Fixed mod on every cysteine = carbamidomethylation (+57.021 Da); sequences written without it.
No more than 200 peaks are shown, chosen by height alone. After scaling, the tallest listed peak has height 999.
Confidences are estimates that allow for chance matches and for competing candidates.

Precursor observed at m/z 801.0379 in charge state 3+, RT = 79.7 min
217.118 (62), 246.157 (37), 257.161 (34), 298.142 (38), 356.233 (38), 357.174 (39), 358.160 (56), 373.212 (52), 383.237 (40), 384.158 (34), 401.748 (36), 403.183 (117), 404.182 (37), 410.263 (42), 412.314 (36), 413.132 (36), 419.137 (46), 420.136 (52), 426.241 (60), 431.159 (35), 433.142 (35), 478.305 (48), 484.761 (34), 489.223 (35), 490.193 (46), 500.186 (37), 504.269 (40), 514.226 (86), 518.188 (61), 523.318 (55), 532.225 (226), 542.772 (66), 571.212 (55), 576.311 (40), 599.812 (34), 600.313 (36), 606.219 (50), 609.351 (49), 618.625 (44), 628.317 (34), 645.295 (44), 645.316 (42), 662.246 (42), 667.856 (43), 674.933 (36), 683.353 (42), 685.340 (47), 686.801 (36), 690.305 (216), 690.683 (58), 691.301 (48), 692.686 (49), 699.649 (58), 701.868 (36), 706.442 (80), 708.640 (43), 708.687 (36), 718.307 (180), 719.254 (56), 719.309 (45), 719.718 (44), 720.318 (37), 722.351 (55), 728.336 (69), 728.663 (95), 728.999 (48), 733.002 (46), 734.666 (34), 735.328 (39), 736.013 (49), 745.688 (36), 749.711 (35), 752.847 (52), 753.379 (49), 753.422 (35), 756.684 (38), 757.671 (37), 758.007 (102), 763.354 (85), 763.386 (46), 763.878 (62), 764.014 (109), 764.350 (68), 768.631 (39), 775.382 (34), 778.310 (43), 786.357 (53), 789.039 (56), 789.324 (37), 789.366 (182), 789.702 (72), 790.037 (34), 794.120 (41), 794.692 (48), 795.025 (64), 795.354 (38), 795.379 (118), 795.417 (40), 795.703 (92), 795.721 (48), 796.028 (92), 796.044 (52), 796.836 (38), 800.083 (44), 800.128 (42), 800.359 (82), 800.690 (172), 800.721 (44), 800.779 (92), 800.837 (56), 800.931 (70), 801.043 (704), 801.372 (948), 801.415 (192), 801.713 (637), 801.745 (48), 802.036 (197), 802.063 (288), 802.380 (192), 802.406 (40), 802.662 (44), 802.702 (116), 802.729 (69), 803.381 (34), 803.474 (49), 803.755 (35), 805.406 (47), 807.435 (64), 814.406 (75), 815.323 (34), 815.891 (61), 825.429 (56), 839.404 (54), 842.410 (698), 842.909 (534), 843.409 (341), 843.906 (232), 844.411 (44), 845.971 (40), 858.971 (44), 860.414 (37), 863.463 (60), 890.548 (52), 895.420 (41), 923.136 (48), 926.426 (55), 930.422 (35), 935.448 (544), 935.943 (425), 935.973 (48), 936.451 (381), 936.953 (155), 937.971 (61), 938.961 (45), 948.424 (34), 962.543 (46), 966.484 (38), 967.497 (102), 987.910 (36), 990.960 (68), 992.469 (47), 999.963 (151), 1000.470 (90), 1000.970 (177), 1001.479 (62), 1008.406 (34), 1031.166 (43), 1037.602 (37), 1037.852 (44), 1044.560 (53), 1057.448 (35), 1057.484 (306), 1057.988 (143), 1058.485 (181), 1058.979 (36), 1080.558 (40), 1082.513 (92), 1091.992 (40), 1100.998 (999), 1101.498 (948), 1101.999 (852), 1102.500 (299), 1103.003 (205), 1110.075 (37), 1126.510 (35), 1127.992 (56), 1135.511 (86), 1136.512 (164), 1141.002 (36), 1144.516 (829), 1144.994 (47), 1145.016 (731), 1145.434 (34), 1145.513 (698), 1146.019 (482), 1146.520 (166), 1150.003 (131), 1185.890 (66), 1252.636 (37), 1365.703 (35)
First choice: ISSDEWGTCLGLDKDDMAFLK [secure]
Theoretical neutral mass: 2400.0977 Da; Explained intensity: 61%; Bond coverage: 15 of 20; Observed mass: 2400.092 Da
Peak assignments: [(403.183, "b4"), (431.159, "int(DEW)"), (433.142, "int(DDMA)"), (478.305, "y4"), (518.188, "int(SDEW)"), (532.225, "b5"), (609.351, "y5"), (683.353, "y12(2+)"), (718.307, "b6"), (719.309, "b6 13C"), (720.318, "b6 13C2"), (763.386, "y13(2+)"), (795.379, "prec-NH3(3+)"), (801.043, "prec(3+)"), (801.372, "prec(3+) 13C"), (801.713, "prec(3+) 13C2"), (839.404, "y7"), (842.410, "y15(2+)"), (842.909, "y15(2+) 13C"), (843.409, "y15(2+) 13C2"), (843.906, "y15(2+) 13C3"), (926.426, "y16-H2O(2+)"), (935.448, "y16(2+)"), (935.943, "y16(2+) 13C"), (936.451, "y16(2+) 13C2"), (936.953, "y16(2+) 13C3"), (967.497, "y8"), (990.960, "y17-H2O(2+)"), (999.963, "y17(2+)"), (1000.470, "y17(2+) 13C"), (1000.970, "y17(2+) 13C2"), (1001.479, "y17(2+) 13C3"), (1057.484, "y18(2+)"), (1057.988, "y18(2+) 13C"), (1058.485, "y18(2+) 13C2"), (1058.979, "y18(2+) 13C3"), (1082.513, "y9"), (1091.992, "y19-H2O(2+)"), (1100.998, "y19(2+)"), (1101.498, "y19(2+) 13C"), (1101.999, "y19(2+) 13C2"), (1102.500, "y19(2+) 13C3"), (1127.992, "b20(2+)"), (1135.511, "y20-H2O(2+)"), (1144.516, "y20(2+)"), (1145.016, "y20(2+) 13C"), (1145.513, "y20(2+) 13C2"), (1146.019, "y20(2+) 13C3"), (1252.636, "y11"), (1365.703, "y12")]

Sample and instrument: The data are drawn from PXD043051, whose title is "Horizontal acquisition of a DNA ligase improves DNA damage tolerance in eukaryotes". This sample is of Adineta vaga origin. Recorded for this sample: material: whole animal soluble protein extract. enzyme=trypsin. Acquired on timsTOF Pro.